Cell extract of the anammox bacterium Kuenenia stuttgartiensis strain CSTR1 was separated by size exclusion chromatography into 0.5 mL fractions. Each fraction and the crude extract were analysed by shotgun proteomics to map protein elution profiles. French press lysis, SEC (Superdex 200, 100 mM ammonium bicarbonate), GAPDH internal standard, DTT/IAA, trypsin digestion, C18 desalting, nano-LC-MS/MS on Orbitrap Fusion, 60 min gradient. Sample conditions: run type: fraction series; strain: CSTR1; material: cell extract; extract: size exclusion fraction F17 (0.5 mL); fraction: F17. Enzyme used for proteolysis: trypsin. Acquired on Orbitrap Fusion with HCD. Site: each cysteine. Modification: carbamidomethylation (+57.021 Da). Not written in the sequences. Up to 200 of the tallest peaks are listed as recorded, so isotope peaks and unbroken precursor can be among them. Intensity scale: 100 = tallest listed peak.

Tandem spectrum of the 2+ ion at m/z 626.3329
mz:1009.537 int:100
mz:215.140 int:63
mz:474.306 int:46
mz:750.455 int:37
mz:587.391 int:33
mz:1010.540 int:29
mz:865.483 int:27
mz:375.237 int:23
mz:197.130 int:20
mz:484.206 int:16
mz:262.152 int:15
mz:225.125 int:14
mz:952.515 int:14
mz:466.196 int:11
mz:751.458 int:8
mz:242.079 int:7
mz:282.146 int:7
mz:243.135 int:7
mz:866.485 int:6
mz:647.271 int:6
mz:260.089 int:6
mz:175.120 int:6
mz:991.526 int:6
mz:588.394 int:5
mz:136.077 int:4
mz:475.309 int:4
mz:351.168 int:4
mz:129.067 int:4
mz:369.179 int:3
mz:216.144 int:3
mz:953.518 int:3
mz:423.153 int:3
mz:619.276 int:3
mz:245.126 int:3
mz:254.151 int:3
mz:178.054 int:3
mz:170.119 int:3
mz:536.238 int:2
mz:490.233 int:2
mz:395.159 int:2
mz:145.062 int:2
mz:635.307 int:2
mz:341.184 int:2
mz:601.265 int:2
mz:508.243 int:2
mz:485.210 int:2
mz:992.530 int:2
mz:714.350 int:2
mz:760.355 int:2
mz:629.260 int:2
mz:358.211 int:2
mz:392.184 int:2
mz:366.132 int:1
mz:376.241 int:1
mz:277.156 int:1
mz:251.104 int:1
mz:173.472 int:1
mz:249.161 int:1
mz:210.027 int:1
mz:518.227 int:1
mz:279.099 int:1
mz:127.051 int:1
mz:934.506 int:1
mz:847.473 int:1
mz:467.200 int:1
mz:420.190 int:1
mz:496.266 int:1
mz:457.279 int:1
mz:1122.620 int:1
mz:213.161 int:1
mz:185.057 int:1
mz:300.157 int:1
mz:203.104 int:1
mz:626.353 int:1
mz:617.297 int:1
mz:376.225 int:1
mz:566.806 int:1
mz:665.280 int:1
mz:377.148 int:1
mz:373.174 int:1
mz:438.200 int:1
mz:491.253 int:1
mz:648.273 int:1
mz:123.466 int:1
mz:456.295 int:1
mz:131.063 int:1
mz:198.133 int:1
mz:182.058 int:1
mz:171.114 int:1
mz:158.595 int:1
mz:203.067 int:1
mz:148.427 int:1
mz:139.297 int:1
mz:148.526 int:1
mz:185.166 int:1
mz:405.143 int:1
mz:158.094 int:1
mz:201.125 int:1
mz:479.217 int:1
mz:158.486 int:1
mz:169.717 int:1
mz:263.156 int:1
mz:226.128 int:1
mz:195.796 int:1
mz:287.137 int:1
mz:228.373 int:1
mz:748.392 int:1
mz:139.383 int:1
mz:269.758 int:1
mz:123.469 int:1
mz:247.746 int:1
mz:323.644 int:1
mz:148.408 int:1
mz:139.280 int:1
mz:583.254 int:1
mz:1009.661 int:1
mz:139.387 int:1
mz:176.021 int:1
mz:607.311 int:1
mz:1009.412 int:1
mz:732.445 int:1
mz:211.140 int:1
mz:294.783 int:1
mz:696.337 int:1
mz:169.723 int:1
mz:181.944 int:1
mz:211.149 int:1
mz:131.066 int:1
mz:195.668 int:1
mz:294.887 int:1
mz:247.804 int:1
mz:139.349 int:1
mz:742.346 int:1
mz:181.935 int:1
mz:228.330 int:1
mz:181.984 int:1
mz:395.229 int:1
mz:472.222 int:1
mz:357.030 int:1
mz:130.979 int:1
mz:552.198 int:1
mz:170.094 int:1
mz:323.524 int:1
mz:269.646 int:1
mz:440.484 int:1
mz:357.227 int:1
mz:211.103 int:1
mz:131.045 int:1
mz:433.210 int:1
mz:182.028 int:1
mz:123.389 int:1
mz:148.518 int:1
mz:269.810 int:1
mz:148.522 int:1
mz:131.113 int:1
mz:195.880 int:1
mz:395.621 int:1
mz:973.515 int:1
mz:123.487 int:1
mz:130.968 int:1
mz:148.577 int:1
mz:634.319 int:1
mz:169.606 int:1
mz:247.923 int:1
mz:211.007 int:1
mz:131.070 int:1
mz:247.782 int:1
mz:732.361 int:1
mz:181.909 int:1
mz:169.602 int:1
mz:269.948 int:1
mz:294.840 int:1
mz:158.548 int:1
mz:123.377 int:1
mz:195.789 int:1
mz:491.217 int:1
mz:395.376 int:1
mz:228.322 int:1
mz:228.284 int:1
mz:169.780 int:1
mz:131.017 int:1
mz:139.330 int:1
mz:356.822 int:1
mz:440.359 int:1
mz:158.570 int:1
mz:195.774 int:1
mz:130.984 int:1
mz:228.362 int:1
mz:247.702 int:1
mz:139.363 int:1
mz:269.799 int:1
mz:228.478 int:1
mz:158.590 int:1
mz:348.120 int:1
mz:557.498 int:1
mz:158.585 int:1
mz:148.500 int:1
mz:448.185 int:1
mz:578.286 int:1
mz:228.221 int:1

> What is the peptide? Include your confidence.
1. EIGSDYIVISR (99%)

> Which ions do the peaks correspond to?
127.051 int(GS-18), 136.077 immonium Y, 145.062 int(GS), 158.094 y1-17, 171.114 int(IG), 175.120 y1, 185.057 int(SD-18), 185.166 int(IV-28), 201.125 int(IS), 203.067 int(SD), 213.161 int(IV), 215.140 a2, 216.144 a2 isotope, 225.125 b2-18, 226.128 b2-18 isotope, 242.079 int(GSD-18), 243.135 b2, 245.126 y2-17, 249.161 int(YI-28), 251.104 int(DY-28), 260.089 int(GSD), 262.152 y2, 263.156 y2 isotope, 277.156 int(YI), 279.099 int(DY), 282.146 b3-18, 300.157 b3, 348.120 int(SDY-18), 357.227 y3-18, 358.211 y3-17, 366.132 int(SDY), 369.179 b4-18, 373.174 int(IGSD), 375.237 y3, 376.225 int(YIV), 376.241 y3 isotope, 392.184 int(DYI), 423.153 int(GSDY), 456.295 y4-18, 457.279 y4-17, 474.306 y4, 475.309 y4 isotope, 479.217 int(SDYI), 484.206 b5-18, 485.210 b5-18 isotope, 491.253 int(DYIV), 496.266 y9-18^2+, 587.391 y5, 588.394 y5 isotope, 647.271 b6-18, 648.273 b6-18 isotope, 665.280 b6, 732.445 y6-18, 750.455 y6, 751.458 y6 isotope, 760.355 b7-18, 847.473 y7-18, 865.483 y7, 866.485 y7 isotope, 934.506 y8-18, 952.515 y8, 953.518 y8 isotope, 991.526 y9-18, 992.530 y9-18 isotope, 1009.537 y9, 1010.540 y9 isotope, 1122.620 y10

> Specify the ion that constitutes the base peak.
Ion: y9. m/z: 1009.537. Corresponds to the last 9 residues (GSDYIVISR), charge 1+.